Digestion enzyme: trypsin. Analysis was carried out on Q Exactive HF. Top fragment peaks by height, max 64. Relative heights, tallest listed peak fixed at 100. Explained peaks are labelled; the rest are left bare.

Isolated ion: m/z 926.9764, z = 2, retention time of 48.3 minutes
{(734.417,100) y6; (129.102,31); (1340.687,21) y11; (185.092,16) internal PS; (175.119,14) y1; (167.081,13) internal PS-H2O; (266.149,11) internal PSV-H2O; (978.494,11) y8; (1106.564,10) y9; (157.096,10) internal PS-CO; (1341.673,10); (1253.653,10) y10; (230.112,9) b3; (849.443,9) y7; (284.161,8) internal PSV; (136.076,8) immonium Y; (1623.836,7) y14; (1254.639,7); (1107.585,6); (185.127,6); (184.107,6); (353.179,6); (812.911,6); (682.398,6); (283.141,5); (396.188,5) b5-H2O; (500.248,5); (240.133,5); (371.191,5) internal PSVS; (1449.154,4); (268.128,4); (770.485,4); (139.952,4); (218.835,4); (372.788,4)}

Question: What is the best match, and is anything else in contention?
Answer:
1. GATPSVSFKEDPVTYVR - 99%